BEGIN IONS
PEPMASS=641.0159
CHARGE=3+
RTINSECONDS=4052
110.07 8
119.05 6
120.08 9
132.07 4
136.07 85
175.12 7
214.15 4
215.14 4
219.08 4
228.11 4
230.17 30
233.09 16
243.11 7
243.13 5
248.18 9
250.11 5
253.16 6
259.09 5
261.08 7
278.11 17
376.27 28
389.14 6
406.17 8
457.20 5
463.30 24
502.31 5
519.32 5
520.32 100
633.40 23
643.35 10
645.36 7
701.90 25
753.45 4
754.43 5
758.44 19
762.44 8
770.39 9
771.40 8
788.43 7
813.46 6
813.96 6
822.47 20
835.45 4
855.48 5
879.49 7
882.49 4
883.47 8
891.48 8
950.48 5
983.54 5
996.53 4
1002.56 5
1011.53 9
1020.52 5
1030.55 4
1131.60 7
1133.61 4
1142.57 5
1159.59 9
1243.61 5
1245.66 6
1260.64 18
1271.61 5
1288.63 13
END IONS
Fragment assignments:
ion	m/z
imm(Y)	136.07
int(IE-CO)	215.14
cleaved tag	230.17
int(NQ)	243.11
int(IE)	243.13
a2	250.11
int(EE)	259.09
b2-NH3	261.08
b2	278.11
y1	376.27
b3-NH3	389.14
b3	406.17
y2	463.30
y3-H2O	502.31
y3	520.32
y4	633.40
y9++	645.36
y10++	701.90
y11++	758.44
y5	762.44
b6-NH3	771.40
b6	788.43
y12-H2O++	813.46
y12-NH3++	813.96
y12++	822.47
y13++	879.49
y6	891.48
a8	1002.56
y7	1020.52
b8	1030.55
a9	1131.60
y8	1133.61
b9-NH3	1142.57
b9	1159.59
a10	1260.64
b10-NH3	1271.61
b10	1288.63
Candidates, best first:
1. YNQILRIEEELGSK(tmt) (secure)
Calculated mass: 1920.0519 Da
Mass error: -13.6 ppm
Bonds covered: 13 of 13
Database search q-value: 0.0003
Source protein: Alpha-enolase (Eno1, P17182)
Location: 407-420
Neutral mass: 1920.026 Da
Stretches of unproven order: none

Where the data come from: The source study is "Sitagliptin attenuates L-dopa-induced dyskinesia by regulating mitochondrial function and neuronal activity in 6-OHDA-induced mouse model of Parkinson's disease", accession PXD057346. Organism of origin: Mus musculus. Sample conditions: run type: fraction series; material: striatum; mixed conditions: vehicle + L-dopa and sitagliptin + L-dopa; fraction: fraction 07. Proteolytic enzyme: trypsin. The spectra come from Orbitrap Exploris 240, and fragmentation was by HCD.